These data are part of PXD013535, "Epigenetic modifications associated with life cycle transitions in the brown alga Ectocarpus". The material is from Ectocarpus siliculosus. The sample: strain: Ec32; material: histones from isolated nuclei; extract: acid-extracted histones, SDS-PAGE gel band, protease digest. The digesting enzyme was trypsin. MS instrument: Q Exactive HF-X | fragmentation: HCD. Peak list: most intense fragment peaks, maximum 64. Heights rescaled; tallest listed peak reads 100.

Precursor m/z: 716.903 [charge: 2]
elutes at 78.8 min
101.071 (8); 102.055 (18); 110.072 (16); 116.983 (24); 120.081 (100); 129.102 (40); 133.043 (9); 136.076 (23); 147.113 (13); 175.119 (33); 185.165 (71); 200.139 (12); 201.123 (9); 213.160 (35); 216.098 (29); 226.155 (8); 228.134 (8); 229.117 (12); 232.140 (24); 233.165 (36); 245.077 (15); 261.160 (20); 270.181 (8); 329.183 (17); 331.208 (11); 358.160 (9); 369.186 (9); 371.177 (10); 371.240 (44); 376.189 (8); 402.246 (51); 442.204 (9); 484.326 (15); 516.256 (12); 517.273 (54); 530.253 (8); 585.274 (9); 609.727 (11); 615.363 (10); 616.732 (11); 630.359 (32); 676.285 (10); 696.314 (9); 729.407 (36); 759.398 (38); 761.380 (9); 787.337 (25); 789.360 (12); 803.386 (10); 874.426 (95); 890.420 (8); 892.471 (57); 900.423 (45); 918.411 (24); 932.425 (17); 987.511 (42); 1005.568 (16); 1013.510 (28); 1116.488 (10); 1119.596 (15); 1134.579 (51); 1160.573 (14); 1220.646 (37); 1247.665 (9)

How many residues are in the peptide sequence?
Peptide length = 12 residues.

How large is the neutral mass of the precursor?
1431.791 Da, where the mass equals 2 times (m/z − 1.00728).

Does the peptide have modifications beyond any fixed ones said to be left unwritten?
Negative.

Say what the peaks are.
y1	175.119
y3	371.240
y4	484.326
y5	615.363
y6	729.407
y7	892.471
y9	1119.596
y10	1220.646
b2	213.160
a2	185.165
immonium Y	136.076

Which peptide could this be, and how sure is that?
1. LVTNLYNMLPVR	almost certain, 99%
Another precursor seems to contribute: AKENSPC(cam)IIFIDEIDAVGR, charge 3, m/z 716.37; its peaks: b2 200.139, y2 232.140, b3 329.183, y3 331.208, y4 402.246, y5 517.273, y6 630.359, y7 759.398, b7 787.337, y8 874.426, b8 900.423, y9 987.511, b9 1013.510, y10 1134.579, b10 1160.573, y11 1247.665